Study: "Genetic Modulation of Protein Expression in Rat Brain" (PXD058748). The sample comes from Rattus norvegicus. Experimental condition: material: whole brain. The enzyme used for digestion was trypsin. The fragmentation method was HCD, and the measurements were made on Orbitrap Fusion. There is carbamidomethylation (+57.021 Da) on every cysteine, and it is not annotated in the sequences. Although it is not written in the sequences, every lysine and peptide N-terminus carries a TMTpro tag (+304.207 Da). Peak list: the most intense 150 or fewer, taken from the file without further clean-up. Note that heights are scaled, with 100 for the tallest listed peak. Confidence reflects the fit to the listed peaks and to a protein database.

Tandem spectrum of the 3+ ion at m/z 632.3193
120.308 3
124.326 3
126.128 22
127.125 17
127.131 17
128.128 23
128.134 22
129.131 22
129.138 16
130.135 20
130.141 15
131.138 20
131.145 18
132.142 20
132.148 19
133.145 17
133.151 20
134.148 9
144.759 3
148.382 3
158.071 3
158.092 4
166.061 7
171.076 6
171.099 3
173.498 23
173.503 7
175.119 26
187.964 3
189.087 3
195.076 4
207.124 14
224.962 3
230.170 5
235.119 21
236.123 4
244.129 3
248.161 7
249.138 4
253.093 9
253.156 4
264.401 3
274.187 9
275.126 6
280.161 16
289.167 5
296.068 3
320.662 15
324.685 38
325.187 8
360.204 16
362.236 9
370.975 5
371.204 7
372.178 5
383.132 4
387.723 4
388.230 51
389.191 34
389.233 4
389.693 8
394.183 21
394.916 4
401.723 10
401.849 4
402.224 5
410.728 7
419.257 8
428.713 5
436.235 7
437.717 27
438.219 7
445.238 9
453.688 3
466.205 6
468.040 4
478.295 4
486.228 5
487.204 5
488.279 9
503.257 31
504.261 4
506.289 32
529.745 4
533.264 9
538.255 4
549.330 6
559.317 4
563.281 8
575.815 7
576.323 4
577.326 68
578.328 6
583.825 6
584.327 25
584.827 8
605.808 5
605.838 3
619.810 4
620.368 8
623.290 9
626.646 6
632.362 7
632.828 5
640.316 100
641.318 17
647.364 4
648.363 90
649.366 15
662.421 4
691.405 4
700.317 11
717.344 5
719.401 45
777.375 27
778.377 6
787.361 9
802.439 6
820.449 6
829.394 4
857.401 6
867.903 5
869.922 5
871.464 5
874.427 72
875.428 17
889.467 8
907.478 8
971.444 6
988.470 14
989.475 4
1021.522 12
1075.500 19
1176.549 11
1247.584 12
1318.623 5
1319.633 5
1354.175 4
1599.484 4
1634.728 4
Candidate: GGSAAATSNPHHDNVR
Confidence in the match: high, 99%
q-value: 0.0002
Observed mass: 1893.936 Da
Fragment annotation: tag reporter (126.128); tag reporter (127.125); tag reporter (127.131); tag reporter (128.128); tag reporter (128.134); tag reporter (129.131); tag reporter (129.138); tag reporter (130.135); tag reporter (130.141); tag reporter (131.138); tag reporter (131.145); tag reporter (132.142); tag reporter (132.148); tag reporter (133.145); tag reporter (133.151); tag reporter (134.148); y1-NH3 (158.092); internal TS-H2O (171.076); y1 (175.119); internal TS (189.087); internal PH-CO (207.124); internal PH (235.119); internal PH iso1 (236.123); internal AAT (244.129); internal HD (253.093); y2 (274.187); internal HH (275.126); y5++ (320.662); b1 (362.236); y3-NH3 (371.204); internal PHH (372.178); y3 (388.230); y6++ (389.191); y3 iso1 (389.233); y6++ iso1 (389.693); b2 (419.257); y7-H2O++ (428.713); y7++ (437.717); y7++ iso1 (438.219); internal HDNV (466.205); a3 (478.295); y4-NH3 (486.228); internal PHHD (487.204); b3-H2O (488.279); y4 (503.257); y4 iso1 (504.261); b3 (506.289); y9-NH3++ (529.745); y9++ (538.255); a4 (549.330); b4-H2O (559.317); b4 (577.326); b4 iso1 (578.328); b11-NH3++ (619.810); a5 (620.368); y5-NH3 (623.290); parent-NH3+++ (626.646); y5 (640.316); y5 iso1 (641.318); b5 (648.363); b5 iso1 (649.366); a6 (691.405); internal PHHDNV (700.317); b6 (719.401); y6 (777.375); y6 iso1 (778.377); b7-H2O (802.439); b7 (820.449); y7-NH3 (857.401); y7 (874.427); y7 iso1 (875.428); b8-H2O (889.467); b8 (907.478); y8-NH3 (971.444); y8 (988.470); y8 iso1 (989.475); b9 (1021.522); y9 (1075.500); y10 (1176.549); y11 (1247.584); y12 (1318.623); y12 iso1 (1319.633)